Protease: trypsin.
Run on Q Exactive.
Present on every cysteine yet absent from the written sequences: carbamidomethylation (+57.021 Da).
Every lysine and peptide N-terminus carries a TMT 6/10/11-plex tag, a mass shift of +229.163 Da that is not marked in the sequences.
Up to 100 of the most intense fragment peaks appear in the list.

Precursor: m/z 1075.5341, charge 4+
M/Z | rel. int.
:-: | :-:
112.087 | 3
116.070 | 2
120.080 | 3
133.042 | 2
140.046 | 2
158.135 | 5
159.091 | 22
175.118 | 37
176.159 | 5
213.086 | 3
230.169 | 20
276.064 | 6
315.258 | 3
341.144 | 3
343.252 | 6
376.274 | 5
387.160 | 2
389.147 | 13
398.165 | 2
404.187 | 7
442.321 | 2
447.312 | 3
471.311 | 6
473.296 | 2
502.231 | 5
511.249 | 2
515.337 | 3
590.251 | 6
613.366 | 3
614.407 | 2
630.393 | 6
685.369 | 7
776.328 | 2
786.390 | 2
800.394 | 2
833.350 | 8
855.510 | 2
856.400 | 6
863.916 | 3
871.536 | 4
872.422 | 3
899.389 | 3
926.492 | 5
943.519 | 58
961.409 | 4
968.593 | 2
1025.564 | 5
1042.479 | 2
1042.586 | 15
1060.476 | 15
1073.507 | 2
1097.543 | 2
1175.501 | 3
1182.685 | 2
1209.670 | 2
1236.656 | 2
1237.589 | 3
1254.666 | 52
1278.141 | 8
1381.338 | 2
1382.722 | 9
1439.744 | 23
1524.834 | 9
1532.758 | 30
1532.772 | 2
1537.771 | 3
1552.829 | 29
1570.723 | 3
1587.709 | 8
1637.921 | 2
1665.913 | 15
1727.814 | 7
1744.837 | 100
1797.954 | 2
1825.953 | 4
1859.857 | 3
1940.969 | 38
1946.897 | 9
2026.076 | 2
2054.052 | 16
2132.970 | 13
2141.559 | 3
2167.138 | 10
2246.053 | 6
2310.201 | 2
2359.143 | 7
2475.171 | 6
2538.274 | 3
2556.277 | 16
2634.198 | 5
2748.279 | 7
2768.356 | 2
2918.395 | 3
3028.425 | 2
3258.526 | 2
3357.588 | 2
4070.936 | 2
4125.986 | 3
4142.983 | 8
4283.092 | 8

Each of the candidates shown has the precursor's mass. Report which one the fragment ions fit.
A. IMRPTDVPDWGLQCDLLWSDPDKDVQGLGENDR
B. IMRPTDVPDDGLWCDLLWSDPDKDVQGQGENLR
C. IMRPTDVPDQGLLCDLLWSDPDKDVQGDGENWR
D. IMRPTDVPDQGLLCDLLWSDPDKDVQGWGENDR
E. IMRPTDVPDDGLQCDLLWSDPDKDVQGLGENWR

Option D.

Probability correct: 0.99
Labelled peaks: 1744.837 -> y13, 943.519 -> b6, 1254.666 -> b9, 1940.969 -> b15, 175.118 -> y1, 1552.829 -> b12, 1439.744 -> b11, 159.091 -> imm. W, 230.169 -> cleaved tag, 2054.052 -> b16, 1060.476 -> y9, 1665.913 -> b13, 1042.586 -> b7, 2132.970 -> y16, 389.147 -> int. LCD, 2167.138 -> b17, 1382.722 -> b10, 1524.834 -> a12, 1946.897 -> y15, 833.350 -> y7, 1278.141 -> b20^2, 2359.143 -> y18, 404.187 -> y3, 1727.814 -> y13-17, 685.369 -> int. DPDK, 630.393 -> b3, 343.252 -> b1, 590.251 -> y5, 276.064 -> int. CD, 2246.053 -> y17, 502.231 -> int. LLCD, 2634.198 -> y20, 1025.564 -> b7-17, 926.492 -> b6-17, 961.409 -> y8, 1825.953 -> b14, 1859.857 -> y14, 213.086 -> int. PD, 613.366 -> b3-17, 341.144 -> int. PDQ, 315.258 -> a1, 1175.501 -> y10, 112.087 -> imm. R-17, 863.916 -> y13-18^2, 1237.589 -> y19^2, 776.328 -> y6, 3028.425 -> y24-17, 511.249 -> int. PDQGL, 1797.954 -> a14, 387.160 -> y3-17, 1637.921 -> a13, 1236.656 -> b9-18, 1532.772 -> y11, 398.165 -> int. PDQG, 133.042 -> imm. C(cam)